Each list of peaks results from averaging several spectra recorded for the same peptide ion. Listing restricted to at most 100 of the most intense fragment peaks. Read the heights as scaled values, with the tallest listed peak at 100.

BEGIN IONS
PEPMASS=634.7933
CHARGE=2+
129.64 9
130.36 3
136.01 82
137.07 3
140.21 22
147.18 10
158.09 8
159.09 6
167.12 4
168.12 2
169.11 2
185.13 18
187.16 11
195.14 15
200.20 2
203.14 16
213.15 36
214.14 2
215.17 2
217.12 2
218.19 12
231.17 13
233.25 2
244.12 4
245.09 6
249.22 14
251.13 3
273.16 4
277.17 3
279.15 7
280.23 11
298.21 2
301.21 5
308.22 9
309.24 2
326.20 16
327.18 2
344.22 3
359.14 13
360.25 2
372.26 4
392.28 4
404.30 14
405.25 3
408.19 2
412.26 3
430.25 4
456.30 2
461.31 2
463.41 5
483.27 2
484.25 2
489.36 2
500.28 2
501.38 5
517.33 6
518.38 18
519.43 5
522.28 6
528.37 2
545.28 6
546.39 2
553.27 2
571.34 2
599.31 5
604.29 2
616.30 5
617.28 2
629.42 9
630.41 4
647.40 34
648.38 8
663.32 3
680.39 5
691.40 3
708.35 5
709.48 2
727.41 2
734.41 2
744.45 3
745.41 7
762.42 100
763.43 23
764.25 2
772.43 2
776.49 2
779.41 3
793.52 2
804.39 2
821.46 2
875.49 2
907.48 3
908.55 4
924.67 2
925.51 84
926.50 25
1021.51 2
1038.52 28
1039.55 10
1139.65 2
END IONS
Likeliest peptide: ETLYDENWAK
Chance of being right: 99%
Lower-ranked matches: none in contention
Modifications: none; Molecular formula: C57H81N13O20; Calculated mass: 1267.5721 Da; Matched intensity: 65%
Labelled peaks: {"y1 +K": 147.18, "y2 +A": 218.19, "y3 +W": 404.30, "y4 +N": 518.38, "y5 +E": 647.40, "y6 +D": 762.42, "y7 +Y": 925.51, "y7++": 463.41, "y8 +L": 1038.52, "b2 +ET": 231.17, "b3 +L": 344.22, "y2-H2O": 200.20, "y4-NH3": 501.38, "y5-H2O": 629.42, "y6-H2O": 744.45, "y6-NH3": 745.41, "y7-H2O": 907.48, "b2-H2O": 213.15, "b3-H2O": 326.20, "b4-H2O": 489.36, "b5-H2O": 604.29, "a2": 203.14, "immonium Y": 136.01, "y3 iso1": 405.25, "y4 iso1": 519.43, "y5 iso1": 648.38, "y6 iso1": 763.43, "y7 iso1": 926.50, "y8 iso1": 1039.55}

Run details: The sample is from Zea mays. Spectra were acquired by HCD fragmentation. Fragments were measured at unit resolution, so match them within 0.5 m/z.